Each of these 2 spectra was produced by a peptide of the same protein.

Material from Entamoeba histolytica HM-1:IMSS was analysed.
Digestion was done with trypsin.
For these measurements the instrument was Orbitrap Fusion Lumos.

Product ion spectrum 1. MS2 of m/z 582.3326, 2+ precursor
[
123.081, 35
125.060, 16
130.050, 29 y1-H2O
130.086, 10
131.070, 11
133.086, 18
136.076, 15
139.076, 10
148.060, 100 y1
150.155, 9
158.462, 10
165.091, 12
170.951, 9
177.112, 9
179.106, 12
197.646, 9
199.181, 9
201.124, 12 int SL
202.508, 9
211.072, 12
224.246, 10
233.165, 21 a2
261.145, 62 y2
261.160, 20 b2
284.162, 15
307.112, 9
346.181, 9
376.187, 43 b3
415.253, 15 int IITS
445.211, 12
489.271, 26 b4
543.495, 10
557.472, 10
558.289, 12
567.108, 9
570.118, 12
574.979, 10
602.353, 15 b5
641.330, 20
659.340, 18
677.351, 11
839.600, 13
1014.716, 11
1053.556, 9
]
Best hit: FLDIITSLLE
Probability: 99%

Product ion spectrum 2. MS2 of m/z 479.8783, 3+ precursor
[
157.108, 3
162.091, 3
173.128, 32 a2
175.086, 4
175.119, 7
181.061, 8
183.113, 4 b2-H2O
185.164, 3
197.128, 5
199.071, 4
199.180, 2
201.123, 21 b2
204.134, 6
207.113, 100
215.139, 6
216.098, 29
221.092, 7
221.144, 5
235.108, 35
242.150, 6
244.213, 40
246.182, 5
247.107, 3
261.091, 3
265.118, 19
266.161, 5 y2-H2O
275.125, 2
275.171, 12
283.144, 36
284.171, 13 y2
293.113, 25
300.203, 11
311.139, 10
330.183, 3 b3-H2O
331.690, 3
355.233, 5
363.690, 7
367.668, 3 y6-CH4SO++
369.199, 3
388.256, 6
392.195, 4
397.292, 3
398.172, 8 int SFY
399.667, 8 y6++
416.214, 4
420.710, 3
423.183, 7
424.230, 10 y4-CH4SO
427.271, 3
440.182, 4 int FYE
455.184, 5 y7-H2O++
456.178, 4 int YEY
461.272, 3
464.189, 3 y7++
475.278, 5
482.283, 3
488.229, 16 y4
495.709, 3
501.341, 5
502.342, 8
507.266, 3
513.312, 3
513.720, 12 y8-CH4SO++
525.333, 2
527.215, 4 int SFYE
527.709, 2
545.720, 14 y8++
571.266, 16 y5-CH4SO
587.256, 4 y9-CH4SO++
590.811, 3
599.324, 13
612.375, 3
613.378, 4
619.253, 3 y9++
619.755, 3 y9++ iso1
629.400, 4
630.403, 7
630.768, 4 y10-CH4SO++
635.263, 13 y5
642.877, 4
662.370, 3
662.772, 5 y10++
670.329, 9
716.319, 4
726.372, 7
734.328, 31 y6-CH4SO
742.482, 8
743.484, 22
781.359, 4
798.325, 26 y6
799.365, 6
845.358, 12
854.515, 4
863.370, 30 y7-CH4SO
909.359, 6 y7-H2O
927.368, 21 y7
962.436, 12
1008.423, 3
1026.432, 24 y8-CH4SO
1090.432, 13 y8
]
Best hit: ISFYEYM(ox)GM(ox)HK
Probability: 99%
Another precursor seems to contribute: SQLQLIAGK [z=2] - y2 204.134, b2 216.098, y3 275.171, y4 388.256, y5 501.341, y6 629.400, y7 742.482

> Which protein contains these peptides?
EF-hand calcium-binding domain containing protein (EHI_197510, C4LVG7).

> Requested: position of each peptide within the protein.
ISFYEYMGMHK (148-158), FLDIITSLLE (255-264).

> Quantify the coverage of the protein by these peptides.
8% of the sequence (21 out of 264 residues).